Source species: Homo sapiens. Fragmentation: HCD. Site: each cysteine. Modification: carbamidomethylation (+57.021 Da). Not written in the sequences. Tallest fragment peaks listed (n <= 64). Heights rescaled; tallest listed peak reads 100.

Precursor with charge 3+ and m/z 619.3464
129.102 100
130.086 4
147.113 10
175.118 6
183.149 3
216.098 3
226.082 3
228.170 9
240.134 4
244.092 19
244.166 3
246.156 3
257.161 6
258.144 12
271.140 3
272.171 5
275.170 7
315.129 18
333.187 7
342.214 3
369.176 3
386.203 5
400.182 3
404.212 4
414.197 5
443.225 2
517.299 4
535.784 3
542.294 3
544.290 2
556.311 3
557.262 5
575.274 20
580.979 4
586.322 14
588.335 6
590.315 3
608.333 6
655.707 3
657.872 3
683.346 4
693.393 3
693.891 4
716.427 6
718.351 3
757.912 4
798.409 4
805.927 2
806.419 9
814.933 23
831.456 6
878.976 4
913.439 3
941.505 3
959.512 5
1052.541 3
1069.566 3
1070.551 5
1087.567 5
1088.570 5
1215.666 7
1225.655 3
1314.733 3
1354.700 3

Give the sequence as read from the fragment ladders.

Since the precursor at m/z 619.3464 has charge 3+, its neutral mass is 1855.017 Da.

y ladder, read from the C-terminal end, beginning with water plus a proton (19.018):
y1 147.113: +128.095 = K
y2 275.170: +128.057 = Q
y3 404.212: +129.042 = E
y4 517.299: +113.087 = L/I
y5 588.335: +71.036 = A
y6 716.427: +128.092 = K
y7 831.456: +115.029 = D
y8 959.512: +128.056 = Q
y9 1087.567: +128.055 = Q
y10 1215.666: +128.099 = K
y11 1314.733: +99.067 = V
Delta (MH+ - last y): 541.29 = residues not identified by this step

b series, read from the N-terminus, beginning at a proton (1.007):
b2 228.170: +227.163 = perhaps K + V (order unknown)
b3 342.214: +114.044 = N
b5 542.294: +200.080 = perhaps A + E (order unknown)

These singly charged ions give only part of the sequence: <gap 227.163>N<gap 200.080>VKQQDKALEQK. Mass does not tell L from I, so L stands for either.

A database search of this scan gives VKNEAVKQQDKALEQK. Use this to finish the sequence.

- VK: calculated 227.163, observed 227.163
- EA: calculated 200.080, observed 200.080
Peptide mass: 1855.016 Da (calculated).

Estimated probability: 0.99
Identified fragments: {"y1": 147.113, "y2": 275.170, "y3": 404.212, "y4": 517.299, "y5": 588.335, "y6": 716.427, "y7": 831.456, "y8": 959.512, "y9": 1087.567, "y9^2+": 544.290, "y10": 1215.666, "y10^2+": 608.333, "y11": 1314.733, "y11^2+": 657.872, "y12^2+": 693.393, "y13^2+": 757.912, "y14^2+": 814.933, "y15^2+": 878.976, "y15^3+": 586.322, "b2": 228.170, "b3": 342.214, "b5": 542.294, "y1-H2O": 129.102, "y1-NH3": 130.086, "y2-H2O": 257.161, "y2-NH3": 258.144, "y3-H2O": 386.203, "y8-H2O": 941.505, "y9-H2O": 1069.566, "y9-NH3": 1070.551, "y9-NH3^2+": 535.784, "y14-H2O^2+": 805.927, "y14-NH3^2+": 806.419, "internal NEA": 315.129, "internal NEAV": 414.197, "internal KNEA": 443.225, "y12^2+ 13C": 693.891, "y9 13C": 1088.570}